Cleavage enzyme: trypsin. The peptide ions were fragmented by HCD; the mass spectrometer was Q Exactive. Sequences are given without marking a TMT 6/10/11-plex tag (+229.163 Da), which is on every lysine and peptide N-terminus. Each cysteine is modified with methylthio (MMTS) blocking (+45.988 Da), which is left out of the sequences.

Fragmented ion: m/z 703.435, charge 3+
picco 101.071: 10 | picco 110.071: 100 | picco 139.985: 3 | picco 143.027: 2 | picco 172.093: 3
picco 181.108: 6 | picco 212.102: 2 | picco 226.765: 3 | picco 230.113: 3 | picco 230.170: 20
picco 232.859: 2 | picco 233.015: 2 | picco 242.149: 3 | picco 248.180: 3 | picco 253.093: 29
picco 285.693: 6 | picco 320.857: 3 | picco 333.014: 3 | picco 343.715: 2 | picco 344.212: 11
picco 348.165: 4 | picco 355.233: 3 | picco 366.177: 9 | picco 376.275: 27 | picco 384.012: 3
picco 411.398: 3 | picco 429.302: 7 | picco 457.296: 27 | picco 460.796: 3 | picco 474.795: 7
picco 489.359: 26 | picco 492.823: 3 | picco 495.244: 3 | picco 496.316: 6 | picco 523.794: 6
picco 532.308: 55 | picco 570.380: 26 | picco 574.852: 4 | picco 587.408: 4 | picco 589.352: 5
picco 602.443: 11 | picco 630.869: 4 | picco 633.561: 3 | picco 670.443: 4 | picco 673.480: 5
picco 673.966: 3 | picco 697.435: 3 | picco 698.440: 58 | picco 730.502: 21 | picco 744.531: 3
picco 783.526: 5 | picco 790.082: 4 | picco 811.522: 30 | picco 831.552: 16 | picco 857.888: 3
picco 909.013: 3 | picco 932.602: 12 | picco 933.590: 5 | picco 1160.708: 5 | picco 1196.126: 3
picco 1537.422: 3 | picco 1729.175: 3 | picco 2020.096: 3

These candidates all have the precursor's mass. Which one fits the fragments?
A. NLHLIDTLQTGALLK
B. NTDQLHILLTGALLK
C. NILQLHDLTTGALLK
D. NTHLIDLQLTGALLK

Best fit: C

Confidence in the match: firm
Peak annotations:
376.28	y(1)
489.36	y(2)
602.44	y(3)
673.48	y(4)
730.50	y(5)
831.55	y(6)
932.60	y(7)
1160.71	y(9)
344.21	b(1)
457.30	b(2)
570.38	b(3)
698.44	b(4)
811.52	b(5)
474.80	b(6)(2+)
532.31	b(7)(2+)
523.79	b(7)-17(2+)
429.30	a(2)
670.44	a(4)
783.53	a(5)
697.44	precursor-18(3+)
212.10	int TGA-18
230.11	int TGA
242.15	int LQ
253.09	int HD
355.23	int ILQ
366.18	int LHD
101.07	imm. Q
110.07	imm. H
230.17	intact tag